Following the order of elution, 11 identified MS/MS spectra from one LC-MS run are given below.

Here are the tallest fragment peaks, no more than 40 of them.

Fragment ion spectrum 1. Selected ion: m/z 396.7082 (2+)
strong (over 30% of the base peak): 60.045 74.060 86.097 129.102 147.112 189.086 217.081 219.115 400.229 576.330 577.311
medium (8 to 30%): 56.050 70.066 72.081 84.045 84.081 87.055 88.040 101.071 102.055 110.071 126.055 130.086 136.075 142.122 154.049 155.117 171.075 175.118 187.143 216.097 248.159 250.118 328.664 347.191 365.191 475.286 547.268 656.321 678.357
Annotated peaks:
  86.097 imm L/I
  189.086 a2
  576.330 y6
  74.060 imm T
  217.081 b2
  129.102 y1-H2O
  60.045 a1
  147.112 y1
  248.159 y2
  84.081 imm K-NH3
  475.286 y5
  130.086 y1-NH3
  102.055 imm E
  84.045 imm E-H2O
  216.097 internal TGG
Call: SETGGLTK
Reliability: 98%
Precursor error: -0.8 ppm
Share of listed intensity explained: 54%
Bonds covered: 4 of 7

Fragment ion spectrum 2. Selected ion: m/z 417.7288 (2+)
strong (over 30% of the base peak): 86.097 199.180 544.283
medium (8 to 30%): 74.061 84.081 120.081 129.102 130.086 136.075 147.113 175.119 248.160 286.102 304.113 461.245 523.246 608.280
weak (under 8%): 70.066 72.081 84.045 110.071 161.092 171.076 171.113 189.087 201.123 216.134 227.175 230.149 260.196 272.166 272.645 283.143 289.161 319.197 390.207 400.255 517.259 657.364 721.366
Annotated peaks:
  86.097 imm L/I
  199.180 a2
  544.283 y5-CH4SO
  175.119 y1
  608.280 y5
  461.245 y4
  74.061 imm T
  227.175 b2
  657.364 y6-CH4SO
  289.161 y2
  721.366 y6
  390.207 y3
Call: IIM(+15.99)ATNR
Reliability: 99%
Precursor error: +0.1 ppm
Share of listed intensity explained: 50%
Bonds covered: 6 of 6

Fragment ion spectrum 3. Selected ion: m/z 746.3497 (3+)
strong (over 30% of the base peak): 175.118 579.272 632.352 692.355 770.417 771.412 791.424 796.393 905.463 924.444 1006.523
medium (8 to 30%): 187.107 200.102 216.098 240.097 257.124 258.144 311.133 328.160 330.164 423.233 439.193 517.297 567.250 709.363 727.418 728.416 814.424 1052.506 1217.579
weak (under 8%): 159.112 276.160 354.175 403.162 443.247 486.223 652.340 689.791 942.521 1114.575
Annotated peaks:
  692.355 y7
  579.272 y6
  905.463 y9
  791.424 y8
  187.107 b2
  159.112 a2
Call: VSSGNDKNDNEATNVLSNSGSK
Reliability: 90%
Precursor error: +3.1 ppm
Share of listed intensity explained: 27%
Bonds covered: 5 of 21

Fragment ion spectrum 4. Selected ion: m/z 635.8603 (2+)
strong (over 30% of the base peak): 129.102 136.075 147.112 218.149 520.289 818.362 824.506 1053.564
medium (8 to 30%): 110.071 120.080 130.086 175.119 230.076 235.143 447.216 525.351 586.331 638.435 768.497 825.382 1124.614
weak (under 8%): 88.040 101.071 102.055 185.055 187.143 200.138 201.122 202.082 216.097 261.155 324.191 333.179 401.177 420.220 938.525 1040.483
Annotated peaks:
  129.102 y1-H2O
  147.112 y1
  1053.564 b10
  218.149 y2
  824.506 b8
  130.086 y1-NH3
  230.076 internal DN
  638.435 b6
  447.216 y4
  525.351 b5
  1124.614 b11
  201.122 y2-NH3
  88.040 imm D
  938.525 b9
  202.082 internal DN-CO
  200.138 y2-H2O
  333.179 y3
Call: RAALILADNDAK
Reliability: 99%
Precursor error: +1.5 ppm
Share of listed intensity explained: 63%
Bonds covered: 6 of 11

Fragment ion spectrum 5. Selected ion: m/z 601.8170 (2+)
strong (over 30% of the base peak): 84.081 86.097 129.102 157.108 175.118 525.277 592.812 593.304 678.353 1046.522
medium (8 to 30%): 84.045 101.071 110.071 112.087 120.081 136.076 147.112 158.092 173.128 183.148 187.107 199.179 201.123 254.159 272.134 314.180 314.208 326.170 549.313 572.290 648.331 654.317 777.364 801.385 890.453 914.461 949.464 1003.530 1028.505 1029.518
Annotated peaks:
  86.097 imm L/I
  593.304 prec-NH3++
  175.118 y1
  592.812 prec-H2O++
  1046.522 y9
  678.353 y5
  525.277 b5
  157.108 y1-H2O
  84.045 imm E-H2O
  112.087 imm R-NH3
  120.081 imm F
  801.385 b7
  949.464 y8
  1028.505 b9
  654.317 b6
  549.313 y4
  158.092 y1-NH3
  272.134 y2-NH3
  254.159 b2
  914.461 b8
Call: RPGVDEFLNR
Reliability: 99%
Precursor error: -0.8 ppm
Share of listed intensity explained: 65%
Bonds covered: 7 of 9

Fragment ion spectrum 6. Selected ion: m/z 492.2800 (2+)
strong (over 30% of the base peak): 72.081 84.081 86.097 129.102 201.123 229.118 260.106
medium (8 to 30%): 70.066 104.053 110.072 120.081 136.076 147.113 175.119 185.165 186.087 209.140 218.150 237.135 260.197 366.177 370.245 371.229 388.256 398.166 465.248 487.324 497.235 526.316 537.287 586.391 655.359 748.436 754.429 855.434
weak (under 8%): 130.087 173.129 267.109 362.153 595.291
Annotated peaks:
  129.102 y1-H2O
  86.097 imm L/I
  84.081 imm K-NH3
  72.081 imm V
  487.324 y4
  147.113 y1
  260.197 y2
  388.256 y3
  497.235 b5
  398.166 b4
  586.391 y5
  370.245 y3-H2O
  371.229 y3-NH3
  130.087 y1-NH3
Call: (-17.03)-QTANVVQLK
Reliability: 99%
Precursor error: +0.7 ppm
Share of listed intensity explained: 41%
Bonds covered: 5 of 8

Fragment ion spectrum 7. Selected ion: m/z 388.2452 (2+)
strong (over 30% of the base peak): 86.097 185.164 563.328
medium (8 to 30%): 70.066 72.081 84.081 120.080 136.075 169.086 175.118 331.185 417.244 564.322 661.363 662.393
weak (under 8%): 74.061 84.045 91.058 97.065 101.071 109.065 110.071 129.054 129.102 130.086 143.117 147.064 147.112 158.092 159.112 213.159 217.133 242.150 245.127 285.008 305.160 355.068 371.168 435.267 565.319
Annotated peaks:
  86.097 imm L/I
  563.328 y5
  185.164 a2
  72.081 imm V
  175.118 y1
  662.393 y6
  120.080 imm F
  213.159 b2
  305.160 y2-NH3
  242.150 internal GAL
  435.267 y3
  158.092 y1-NH3
Call: LVGALFR
Reliability: 90%
Precursor error: +0.8 ppm
Share of listed intensity explained: 60%
Bonds covered: 4 of 6

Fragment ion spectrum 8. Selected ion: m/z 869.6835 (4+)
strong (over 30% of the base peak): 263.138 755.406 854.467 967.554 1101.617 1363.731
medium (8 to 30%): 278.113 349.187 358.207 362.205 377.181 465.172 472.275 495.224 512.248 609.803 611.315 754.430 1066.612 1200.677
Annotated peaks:
  755.406 y7
  263.138 b2
  854.467 y8
  967.554 y9
  362.205 b3
  358.207 y3
  1066.612 y10
  754.430 b6
  465.172 internal PHDD
  609.803 b10++
  495.224 internal PSFY
Call: YVVVHRPHDDPSFYDTDASAHVLVPVSNPNK
Reliability: 90%
Precursor error: +2.7 ppm
Share of listed intensity explained: 59%
Bonds covered: 9 of 30

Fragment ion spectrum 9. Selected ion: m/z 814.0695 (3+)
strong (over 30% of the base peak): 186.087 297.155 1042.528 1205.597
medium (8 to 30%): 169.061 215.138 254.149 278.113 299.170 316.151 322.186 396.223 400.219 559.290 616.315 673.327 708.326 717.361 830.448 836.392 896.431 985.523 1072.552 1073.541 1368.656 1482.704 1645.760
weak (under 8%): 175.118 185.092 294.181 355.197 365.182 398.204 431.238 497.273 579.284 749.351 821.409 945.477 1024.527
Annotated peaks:
  1042.528 y9
  186.087 b2
  297.155 internal PAQ
  1205.597 y10
  299.170 b3
  1645.760 y13
  169.061 b2-NH3
  400.219 b4
  215.138 internal LT
  1482.704 y12
  830.448 y7
  396.223 internal PAQV
  1368.656 y11
  1072.552 b10
  673.327 internal PAQVYN
  717.361 y6
  616.315 y5
  278.113 internal YN
  559.290 internal PAQVY
  294.181 y2
  497.273 b5
  431.238 y3
  945.477 y8
  1024.527 y9-H2O
  398.204 internal TPAQ
Call: GQLTPAQVYNYYPDLTNAHFK
Reliability: 99%
Precursor error: +0.3 ppm
Share of listed intensity explained: 79%
Bonds covered: 15 of 20

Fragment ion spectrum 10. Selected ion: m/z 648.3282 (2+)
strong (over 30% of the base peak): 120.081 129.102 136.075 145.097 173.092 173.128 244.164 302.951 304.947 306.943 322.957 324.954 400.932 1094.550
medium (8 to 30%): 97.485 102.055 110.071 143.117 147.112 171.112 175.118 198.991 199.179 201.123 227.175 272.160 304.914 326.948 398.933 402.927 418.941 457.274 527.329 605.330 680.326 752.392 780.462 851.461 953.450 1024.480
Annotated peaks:
  173.092 b2
  120.081 imm F
  244.164 y2
  145.097 a2
  129.102 y1-H2O
  272.160 b3
  1024.480 y10
  147.112 y1
  953.450 y9
  457.274 y5
Call: TAVAC(+45.99)SLFGGVPK
Reliability: 99%
Precursor error: +0.4 ppm
Share of listed intensity explained: 31%
Bonds covered: 6 of 12

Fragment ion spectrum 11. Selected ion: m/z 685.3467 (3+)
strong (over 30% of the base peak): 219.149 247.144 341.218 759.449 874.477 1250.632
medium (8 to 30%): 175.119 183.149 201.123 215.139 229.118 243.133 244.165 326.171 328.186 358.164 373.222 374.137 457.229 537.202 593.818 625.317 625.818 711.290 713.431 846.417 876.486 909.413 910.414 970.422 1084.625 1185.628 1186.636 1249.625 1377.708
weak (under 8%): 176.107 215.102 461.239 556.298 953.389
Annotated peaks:
  759.449 y6
  341.218 internal NII
  874.477 y7
  243.133 b2
  326.171 internal PID
  215.139 a2
  175.119 y1
  970.422 b8
  711.290 b6-NH3
  953.389 b8-NH3
Call: IEQNNEQNPIDPFNIIR
Reliability: 90%
Precursor error: -2.2 ppm
Share of listed intensity explained: 31%
Bonds covered: 5 of 16

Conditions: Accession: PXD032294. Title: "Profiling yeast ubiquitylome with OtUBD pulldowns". Sample source (organism): Saccharomyces cerevisiae. Recorded for this sample: material: whole cell lysate, affinity pulldown eluate; medium: YPD; time: mid-exponential phase. Digest: trypsin. Mass spectrometer used: Q Exactive.